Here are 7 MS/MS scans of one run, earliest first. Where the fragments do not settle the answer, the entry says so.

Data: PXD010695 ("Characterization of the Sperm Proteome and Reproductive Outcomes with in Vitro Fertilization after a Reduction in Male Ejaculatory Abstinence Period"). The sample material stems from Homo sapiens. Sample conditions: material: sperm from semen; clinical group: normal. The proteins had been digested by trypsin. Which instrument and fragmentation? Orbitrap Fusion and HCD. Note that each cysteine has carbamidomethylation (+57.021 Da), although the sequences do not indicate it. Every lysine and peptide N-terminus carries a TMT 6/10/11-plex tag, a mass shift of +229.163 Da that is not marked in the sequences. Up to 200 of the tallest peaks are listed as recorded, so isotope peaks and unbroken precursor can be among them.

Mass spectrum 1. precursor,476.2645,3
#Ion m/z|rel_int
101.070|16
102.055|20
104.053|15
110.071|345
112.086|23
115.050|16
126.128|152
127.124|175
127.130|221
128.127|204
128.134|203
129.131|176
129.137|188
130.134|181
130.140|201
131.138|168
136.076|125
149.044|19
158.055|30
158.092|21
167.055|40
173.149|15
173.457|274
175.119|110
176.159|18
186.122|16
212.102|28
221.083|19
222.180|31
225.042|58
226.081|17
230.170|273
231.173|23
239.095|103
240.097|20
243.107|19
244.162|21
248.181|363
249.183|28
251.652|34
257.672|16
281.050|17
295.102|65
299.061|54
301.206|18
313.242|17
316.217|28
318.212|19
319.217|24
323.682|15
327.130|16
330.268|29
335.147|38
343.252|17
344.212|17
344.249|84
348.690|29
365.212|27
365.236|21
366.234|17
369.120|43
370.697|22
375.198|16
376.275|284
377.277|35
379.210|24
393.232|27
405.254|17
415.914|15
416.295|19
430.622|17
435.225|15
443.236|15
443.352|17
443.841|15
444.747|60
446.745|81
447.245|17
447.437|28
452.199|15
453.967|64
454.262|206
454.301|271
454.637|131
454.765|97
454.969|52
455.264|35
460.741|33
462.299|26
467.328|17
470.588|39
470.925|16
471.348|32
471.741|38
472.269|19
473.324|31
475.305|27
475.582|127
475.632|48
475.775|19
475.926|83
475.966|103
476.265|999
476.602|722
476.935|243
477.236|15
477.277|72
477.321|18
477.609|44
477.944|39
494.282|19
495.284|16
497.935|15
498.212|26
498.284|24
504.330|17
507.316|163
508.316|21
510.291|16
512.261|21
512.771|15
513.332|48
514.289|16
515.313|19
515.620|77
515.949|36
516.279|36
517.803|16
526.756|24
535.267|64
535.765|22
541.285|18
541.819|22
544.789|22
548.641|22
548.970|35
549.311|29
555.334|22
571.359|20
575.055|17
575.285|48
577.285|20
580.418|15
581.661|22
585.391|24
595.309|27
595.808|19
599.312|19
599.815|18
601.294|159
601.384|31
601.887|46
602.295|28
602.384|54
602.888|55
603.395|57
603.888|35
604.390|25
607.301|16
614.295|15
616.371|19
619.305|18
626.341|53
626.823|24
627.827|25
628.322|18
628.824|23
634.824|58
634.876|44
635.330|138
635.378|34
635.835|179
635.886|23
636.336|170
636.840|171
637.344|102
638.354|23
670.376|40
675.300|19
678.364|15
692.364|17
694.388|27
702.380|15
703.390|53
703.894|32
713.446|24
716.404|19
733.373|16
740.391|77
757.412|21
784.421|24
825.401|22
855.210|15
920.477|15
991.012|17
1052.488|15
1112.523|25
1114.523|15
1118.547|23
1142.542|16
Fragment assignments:
101.070 → Q immonium
102.055 → E immonium
104.053 → M immonium
112.086 → R-NH3 immonium
126.128 → reporter ion
127.124 → reporter ion
127.130 → reporter ion
128.127 → reporter ion
128.134 → reporter ion
129.131 → reporter ion
129.137 → reporter ion
130.134 → reporter ion
130.140 → reporter ion
131.138 → reporter ion
136.076 → Y immonium
230.170 → cleaved tag
231.173 → cleaved tag+i
370.697 → b4-NH3²⁺
376.275 → y1
377.277 → y1+i
379.210 → b4²⁺
460.741 → b5²⁺
470.588 → prec-NH3³⁺
470.925 → prec-NH3³⁺+i
476.265 → prec³⁺
476.602 → prec³⁺+i
476.935 → prec³⁺+2i
498.284 → b2-NH3
507.316 → y2
508.316 → y2+i
512.261 → y6-H2O²⁺
515.313 → b2
626.341 → b3-NH3
670.376 → y3
740.391 → b4-NH3
757.412 → b4
784.421 → y4
920.477 → b5
Proposed peptide: REQNYMK
Match confidence: weak, 60%

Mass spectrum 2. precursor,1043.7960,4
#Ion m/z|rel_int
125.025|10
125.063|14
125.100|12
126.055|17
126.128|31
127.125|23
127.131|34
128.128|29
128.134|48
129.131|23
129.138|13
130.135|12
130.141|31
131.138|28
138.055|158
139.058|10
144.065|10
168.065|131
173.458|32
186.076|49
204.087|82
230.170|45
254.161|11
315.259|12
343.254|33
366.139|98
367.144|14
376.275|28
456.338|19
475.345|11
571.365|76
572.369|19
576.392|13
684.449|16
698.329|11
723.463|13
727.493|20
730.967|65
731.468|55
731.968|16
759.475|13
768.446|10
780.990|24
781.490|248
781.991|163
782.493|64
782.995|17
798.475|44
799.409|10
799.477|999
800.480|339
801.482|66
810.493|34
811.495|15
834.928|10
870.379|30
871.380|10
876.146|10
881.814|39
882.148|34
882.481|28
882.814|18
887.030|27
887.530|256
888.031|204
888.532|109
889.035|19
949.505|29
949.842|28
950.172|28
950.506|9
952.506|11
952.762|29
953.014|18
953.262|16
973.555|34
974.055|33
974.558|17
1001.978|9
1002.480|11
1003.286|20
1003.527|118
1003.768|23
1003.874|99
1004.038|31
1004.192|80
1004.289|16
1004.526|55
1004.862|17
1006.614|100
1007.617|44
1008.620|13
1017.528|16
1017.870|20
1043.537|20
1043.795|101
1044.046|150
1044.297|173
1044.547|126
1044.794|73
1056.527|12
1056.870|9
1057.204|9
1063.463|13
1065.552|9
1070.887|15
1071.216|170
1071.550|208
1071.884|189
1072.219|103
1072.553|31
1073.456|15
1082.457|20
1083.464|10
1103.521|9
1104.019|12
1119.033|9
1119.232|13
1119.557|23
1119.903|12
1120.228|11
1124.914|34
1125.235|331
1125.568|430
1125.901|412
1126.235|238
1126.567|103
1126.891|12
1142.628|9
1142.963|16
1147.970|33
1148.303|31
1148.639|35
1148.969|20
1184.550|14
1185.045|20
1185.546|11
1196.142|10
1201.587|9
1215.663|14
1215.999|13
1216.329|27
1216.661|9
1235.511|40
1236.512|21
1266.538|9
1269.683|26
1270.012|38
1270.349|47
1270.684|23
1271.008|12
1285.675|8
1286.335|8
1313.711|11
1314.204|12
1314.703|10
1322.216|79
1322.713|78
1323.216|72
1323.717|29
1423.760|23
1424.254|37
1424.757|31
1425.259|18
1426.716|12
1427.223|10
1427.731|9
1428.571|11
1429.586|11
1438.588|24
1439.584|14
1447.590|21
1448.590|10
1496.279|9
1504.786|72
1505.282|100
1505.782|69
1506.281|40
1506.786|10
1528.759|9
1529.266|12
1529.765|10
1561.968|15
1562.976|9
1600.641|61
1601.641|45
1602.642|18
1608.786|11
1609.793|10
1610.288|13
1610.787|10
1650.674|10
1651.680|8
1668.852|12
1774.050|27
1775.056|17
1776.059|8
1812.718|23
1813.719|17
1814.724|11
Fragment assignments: nothing assigned
Proposed peptide: unidentified

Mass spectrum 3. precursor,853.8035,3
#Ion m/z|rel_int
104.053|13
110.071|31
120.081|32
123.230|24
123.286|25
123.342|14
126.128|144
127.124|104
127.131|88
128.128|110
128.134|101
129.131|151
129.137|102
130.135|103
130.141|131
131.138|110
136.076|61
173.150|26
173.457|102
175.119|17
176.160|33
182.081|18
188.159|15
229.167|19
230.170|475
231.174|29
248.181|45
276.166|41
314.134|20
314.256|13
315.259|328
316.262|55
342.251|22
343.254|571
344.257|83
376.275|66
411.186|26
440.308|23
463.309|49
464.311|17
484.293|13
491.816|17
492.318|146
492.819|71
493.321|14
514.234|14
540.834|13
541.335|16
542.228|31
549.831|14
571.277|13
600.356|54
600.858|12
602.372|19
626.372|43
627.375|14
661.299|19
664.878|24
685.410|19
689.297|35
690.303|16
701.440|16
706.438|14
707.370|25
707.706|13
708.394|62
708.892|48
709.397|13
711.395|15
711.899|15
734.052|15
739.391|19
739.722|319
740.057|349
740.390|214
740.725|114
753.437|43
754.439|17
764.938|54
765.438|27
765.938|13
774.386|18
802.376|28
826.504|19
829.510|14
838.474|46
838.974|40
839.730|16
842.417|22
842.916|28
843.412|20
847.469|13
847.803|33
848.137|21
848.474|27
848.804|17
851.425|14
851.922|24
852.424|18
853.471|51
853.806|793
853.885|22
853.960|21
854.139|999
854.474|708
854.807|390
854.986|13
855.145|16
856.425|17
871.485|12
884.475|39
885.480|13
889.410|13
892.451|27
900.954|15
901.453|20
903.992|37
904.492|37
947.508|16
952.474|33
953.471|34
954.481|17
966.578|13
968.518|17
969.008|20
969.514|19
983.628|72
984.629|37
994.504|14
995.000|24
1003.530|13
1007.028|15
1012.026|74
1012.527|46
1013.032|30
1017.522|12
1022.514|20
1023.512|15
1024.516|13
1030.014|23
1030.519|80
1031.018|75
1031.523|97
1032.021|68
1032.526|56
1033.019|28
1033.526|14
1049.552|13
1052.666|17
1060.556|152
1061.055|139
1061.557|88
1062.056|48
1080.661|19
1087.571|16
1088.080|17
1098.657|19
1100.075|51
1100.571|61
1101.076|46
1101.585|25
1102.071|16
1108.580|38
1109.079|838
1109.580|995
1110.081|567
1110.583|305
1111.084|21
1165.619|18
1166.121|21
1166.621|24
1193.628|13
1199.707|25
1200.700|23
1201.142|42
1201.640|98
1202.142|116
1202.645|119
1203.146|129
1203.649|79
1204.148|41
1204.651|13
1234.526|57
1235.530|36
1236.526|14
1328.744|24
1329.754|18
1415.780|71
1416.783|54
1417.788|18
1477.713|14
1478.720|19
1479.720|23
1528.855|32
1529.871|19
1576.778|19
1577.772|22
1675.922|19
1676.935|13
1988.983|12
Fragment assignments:
104.053 → M immonium
120.081 → F immonium
126.128 → reporter ion
127.124 → reporter ion
127.131 → reporter ion
128.128 → reporter ion
128.134 → reporter ion
129.131 → reporter ion
129.137 → reporter ion
130.135 → reporter ion
130.141 → reporter ion
131.138 → reporter ion
136.076 → Y immonium
230.170 → cleaved tag
231.174 → cleaved tag+i
314.134 → int(PSE)
315.259 → a1
316.262 → a1+i
343.254 → b1
344.257 → b1+i
376.275 → y1
411.186 → int(PPSE)
440.308 → b2
463.309 → y2
464.311 → y2+i
492.318 → y4²⁺
492.819 → y4²⁺+i
493.321 → y4²⁺+2i
542.228 → int(PPSEM)
549.831 → y5²⁺
600.356 → y6²⁺
600.858 → y6²⁺+i
626.372 → y3
627.375 → y3+i
664.878 → y7²⁺
689.297 → int(PPSEMF)
690.303 → int(PPSEMF)+i
707.370 → y14³⁺
707.706 → y14³⁺+i
708.394 → y8²⁺
708.892 → y8²⁺+i
709.397 → y8²⁺+2i
739.722 → y15³⁺
740.057 → y15³⁺+i
740.390 → y15³⁺+2i
740.725 → y15³⁺+3i
753.437 → b5
754.439 → b5+i
764.938 → y9²⁺
765.438 → y9²⁺+i
765.938 → y9²⁺+2i
838.474 → y10²⁺
838.974 → y10²⁺+i
847.803 → prec-H2O³⁺
848.137 → prec-H2O³⁺+i
848.474 → prec-H2O³⁺+2i
848.804 → prec-H2O³⁺+3i
853.806 → prec³⁺
854.139 → prec³⁺+i
854.474 → prec³⁺+2i
854.807 → prec³⁺+3i
884.475 → b6
885.480 → b6+i
903.992 → y11²⁺
904.492 → y11²⁺+i
968.518 → y12²⁺
983.628 → y4
984.629 → y4+i
1012.026 → y13²⁺
1012.527 → y13²⁺+i
1013.032 → y13²⁺+2i
1060.556 → y14²⁺
1061.055 → y14²⁺+i
1061.557 → y14²⁺+2i
1062.056 → y14²⁺+3i
1098.657 → y5
1100.075 → y15-H2O²⁺
1100.571 → y15-H2O²⁺+i
1101.076 → y15-H2O²⁺+2i
1101.585 → y15-H2O²⁺+3i
1109.079 → y15²⁺
1109.580 → y15²⁺+i
1110.081 → y15²⁺+2i
1110.583 → y15²⁺+3i
1199.707 → y6
1200.700 → y6+i
1328.744 → y7
1329.754 → y7+i
1415.780 → y8
1416.783 → y8+i
1417.788 → y8+2i
1528.855 → y9
1529.871 → y9+i
1576.778 → b12
1577.772 → b12+i
1675.922 → y10
1676.935 → y10+i
Proposed peptide: IPPSEMFLSETDKYSK
Match confidence: very strong, 99%
Mods: only the fixed ones
Bonds covered: 15 of 15
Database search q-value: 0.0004
Protein: Cysteine--tRNA ligase, cytoplasmic (CARS1, P49589)
Residues: 685-700

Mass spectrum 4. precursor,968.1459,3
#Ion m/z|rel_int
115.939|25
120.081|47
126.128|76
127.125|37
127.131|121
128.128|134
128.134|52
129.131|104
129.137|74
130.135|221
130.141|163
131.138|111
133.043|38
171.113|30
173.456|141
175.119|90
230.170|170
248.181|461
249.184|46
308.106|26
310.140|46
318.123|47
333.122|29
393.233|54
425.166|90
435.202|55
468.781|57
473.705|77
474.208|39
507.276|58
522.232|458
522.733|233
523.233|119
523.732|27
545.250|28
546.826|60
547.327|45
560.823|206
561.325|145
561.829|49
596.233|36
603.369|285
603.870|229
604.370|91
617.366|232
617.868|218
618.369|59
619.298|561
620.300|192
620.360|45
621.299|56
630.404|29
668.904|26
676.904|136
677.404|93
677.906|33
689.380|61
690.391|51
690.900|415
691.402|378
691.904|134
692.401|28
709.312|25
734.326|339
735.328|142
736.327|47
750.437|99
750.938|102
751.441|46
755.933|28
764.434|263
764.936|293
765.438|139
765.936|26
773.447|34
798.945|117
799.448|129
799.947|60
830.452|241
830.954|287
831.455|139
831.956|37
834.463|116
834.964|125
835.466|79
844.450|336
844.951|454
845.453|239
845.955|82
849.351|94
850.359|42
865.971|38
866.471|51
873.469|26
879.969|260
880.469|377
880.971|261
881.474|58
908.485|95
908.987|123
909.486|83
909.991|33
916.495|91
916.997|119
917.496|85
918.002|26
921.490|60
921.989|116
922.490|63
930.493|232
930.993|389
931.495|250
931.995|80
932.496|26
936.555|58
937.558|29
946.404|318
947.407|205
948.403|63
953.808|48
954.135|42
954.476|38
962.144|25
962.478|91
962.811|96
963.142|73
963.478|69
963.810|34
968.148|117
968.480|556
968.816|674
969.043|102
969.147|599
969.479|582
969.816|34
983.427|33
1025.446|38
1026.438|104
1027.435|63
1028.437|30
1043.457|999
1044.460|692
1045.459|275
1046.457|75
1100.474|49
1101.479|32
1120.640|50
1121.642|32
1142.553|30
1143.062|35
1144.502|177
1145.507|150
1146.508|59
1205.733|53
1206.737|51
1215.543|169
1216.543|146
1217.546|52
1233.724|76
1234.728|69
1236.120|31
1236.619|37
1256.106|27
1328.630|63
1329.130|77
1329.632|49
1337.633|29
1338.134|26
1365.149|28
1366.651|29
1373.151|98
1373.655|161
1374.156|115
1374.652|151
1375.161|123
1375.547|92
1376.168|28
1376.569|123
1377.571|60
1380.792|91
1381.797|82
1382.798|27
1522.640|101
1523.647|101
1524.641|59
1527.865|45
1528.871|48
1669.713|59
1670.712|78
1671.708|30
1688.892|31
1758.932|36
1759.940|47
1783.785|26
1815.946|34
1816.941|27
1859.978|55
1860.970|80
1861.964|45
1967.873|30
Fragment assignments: nothing assigned
Proposed peptide: no confident match

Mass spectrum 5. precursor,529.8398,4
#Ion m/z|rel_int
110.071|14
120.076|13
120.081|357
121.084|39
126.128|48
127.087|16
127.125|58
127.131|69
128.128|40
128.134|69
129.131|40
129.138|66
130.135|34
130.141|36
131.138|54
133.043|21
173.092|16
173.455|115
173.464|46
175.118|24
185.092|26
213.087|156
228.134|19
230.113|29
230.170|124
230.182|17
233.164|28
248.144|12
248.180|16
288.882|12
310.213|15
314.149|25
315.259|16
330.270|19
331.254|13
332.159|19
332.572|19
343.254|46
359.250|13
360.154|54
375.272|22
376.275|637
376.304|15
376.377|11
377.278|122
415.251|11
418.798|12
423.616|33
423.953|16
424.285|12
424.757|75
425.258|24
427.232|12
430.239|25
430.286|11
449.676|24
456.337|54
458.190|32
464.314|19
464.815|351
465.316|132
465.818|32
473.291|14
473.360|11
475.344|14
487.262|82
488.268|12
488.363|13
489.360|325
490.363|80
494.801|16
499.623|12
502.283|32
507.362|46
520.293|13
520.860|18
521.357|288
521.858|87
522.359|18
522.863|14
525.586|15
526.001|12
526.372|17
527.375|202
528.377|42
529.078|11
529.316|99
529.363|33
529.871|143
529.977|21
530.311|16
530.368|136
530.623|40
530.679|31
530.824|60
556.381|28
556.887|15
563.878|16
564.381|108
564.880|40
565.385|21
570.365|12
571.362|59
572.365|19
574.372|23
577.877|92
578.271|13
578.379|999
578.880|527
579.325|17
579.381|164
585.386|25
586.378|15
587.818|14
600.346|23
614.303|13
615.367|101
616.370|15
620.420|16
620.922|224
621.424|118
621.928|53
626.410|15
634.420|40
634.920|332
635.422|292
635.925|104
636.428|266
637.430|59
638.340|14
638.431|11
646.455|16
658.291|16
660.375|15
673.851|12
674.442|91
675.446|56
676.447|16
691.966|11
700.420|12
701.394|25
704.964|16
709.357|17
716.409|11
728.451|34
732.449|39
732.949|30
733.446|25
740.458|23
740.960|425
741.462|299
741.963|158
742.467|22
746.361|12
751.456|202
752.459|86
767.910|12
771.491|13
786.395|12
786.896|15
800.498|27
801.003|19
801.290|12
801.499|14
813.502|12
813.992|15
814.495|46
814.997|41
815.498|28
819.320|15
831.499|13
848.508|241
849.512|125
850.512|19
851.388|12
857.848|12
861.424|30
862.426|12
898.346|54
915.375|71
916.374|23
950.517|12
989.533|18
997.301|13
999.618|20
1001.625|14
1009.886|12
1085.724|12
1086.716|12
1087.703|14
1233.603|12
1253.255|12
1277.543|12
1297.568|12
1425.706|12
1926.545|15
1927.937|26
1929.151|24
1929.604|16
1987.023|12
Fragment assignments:
120.081 → F immonium
121.084 → F immonium+i
126.128 → reporter ion
127.125 → reporter ion
127.131 → reporter ion
128.128 → reporter ion
128.134 → reporter ion
129.131 → reporter ion
129.138 → reporter ion
130.135 → reporter ion
130.141 → reporter ion
131.138 → reporter ion
185.092 → int(PD-CO)
213.087 → int(PD)
228.134 → int(IN)
230.170 → cleaved tag
315.259 → a1
343.254 → b1
359.250 → y1-NH3
360.154 → int(PDF)
376.275 → y1
377.278 → y1+i
424.757 → y5²⁺
425.258 → y5²⁺+i
456.337 → b2
464.815 → b4²⁺
465.316 → b4²⁺+i
465.818 → b4²⁺+2i
473.291 → int(DK)
489.360 → y2
490.363 → y2+i
521.357 → b5²⁺
521.858 → b5²⁺+i
522.359 → b5²⁺+2i
522.863 → b5²⁺+3i
525.586 → prec-NH3⁴⁺
571.362 → b3
572.365 → b3+i
578.379 → b6²⁺
578.880 → b6²⁺+i
579.381 → b6²⁺+2i
586.378 → int(IDK)
626.410 → b7-NH3²⁺
634.920 → b7²⁺
635.422 → b7²⁺+i
635.925 → b7²⁺+2i
674.442 → b8-H2O²⁺
700.420 → int(DKIN)
732.449 → b9-NH3²⁺
732.949 → b9-NH3²⁺+i
733.446 → y4-H2O
740.960 → b9²⁺
741.462 → b9²⁺+i
741.963 → b9²⁺+2i
742.467 → b9²⁺+3i
751.456 → y4
752.459 → y4+i
814.495 → b10²⁺
814.997 → b10²⁺+i
815.498 → b10²⁺+2i
848.508 → y5
849.512 → y5+i
850.512 → y5+2i
Proposed peptide: LIDKINLPDFLK
Match confidence: very strong, 99%
Mods: only the fixed ones
Bonds covered: 11 of 11
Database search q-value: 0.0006
Protein: Cilia- and flagella-associated protein 251 (CFAP251, Q8TBY9)
Residues: 1021-1032

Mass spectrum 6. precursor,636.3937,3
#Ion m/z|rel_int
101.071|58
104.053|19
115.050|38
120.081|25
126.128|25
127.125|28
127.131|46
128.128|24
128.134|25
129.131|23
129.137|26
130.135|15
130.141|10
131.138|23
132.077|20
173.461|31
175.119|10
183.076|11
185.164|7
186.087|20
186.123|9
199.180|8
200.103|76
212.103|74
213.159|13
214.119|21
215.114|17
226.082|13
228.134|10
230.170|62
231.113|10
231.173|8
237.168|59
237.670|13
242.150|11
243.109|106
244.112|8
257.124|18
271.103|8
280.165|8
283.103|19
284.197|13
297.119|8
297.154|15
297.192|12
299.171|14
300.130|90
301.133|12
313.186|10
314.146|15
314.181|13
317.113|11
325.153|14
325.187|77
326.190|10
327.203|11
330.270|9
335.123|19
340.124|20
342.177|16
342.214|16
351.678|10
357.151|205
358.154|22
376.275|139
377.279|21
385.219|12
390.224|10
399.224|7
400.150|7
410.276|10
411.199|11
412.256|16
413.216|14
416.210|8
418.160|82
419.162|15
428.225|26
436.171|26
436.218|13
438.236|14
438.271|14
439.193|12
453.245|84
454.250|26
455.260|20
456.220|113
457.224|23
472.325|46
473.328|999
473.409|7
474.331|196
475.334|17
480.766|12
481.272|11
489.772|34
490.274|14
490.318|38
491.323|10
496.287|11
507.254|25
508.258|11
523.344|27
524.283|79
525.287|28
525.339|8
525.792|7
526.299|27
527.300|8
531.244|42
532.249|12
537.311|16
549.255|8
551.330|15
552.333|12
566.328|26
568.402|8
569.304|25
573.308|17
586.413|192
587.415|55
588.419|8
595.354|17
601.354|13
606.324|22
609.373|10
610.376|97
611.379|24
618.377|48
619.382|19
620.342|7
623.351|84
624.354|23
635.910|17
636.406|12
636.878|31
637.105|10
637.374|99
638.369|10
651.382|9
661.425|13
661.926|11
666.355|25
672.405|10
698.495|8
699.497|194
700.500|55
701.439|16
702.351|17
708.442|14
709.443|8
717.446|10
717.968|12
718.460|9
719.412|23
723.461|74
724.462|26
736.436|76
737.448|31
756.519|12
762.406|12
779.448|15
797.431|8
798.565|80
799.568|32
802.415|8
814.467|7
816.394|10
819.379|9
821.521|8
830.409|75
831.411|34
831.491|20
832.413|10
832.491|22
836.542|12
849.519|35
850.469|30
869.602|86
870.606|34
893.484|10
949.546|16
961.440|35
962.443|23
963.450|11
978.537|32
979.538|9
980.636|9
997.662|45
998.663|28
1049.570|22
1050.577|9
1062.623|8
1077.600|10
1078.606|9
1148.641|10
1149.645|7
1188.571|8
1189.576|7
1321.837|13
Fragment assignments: nothing assigned
Proposed peptide: none found
Part of the spectrum fits: EVDEQMLNVQNK, 3+, precursor 635.68. Ions: y1 376.275, y2 490.318, b3 573.308, y3 618.377, b4 702.351, y4 717.446, b5 830.409, y5 831.491, b8 1188.571

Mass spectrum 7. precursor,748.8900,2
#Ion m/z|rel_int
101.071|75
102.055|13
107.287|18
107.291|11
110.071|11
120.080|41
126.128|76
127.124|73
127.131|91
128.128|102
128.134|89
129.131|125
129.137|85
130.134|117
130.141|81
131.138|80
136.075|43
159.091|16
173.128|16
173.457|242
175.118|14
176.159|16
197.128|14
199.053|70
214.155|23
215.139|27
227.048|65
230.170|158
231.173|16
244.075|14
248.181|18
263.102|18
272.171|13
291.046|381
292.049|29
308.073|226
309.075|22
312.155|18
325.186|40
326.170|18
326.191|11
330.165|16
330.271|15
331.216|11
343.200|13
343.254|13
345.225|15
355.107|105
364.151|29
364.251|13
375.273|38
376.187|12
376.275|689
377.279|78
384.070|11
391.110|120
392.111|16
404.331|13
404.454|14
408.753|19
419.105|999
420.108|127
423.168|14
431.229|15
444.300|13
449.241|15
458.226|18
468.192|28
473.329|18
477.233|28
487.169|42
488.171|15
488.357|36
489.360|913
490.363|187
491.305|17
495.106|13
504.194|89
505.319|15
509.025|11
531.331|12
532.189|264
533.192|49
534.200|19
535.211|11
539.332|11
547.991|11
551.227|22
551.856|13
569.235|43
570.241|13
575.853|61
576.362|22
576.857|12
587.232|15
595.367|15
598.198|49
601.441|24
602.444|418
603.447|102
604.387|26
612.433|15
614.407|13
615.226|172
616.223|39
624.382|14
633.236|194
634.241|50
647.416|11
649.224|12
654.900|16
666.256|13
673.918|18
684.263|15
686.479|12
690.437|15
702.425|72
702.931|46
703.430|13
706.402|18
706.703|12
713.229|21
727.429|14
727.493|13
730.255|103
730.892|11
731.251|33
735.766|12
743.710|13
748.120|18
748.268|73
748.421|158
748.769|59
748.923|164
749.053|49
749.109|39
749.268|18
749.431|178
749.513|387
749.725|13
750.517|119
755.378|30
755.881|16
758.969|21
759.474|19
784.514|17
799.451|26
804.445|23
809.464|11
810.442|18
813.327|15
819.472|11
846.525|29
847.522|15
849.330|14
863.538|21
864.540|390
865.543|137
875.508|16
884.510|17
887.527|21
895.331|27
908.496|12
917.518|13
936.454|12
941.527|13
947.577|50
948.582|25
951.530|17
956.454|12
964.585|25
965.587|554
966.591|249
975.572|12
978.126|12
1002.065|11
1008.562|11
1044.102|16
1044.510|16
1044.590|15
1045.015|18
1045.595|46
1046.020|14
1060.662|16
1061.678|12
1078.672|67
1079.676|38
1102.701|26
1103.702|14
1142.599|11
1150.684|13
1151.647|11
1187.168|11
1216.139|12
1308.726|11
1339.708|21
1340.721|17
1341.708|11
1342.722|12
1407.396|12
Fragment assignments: nothing assigned
Proposed peptide: no confident match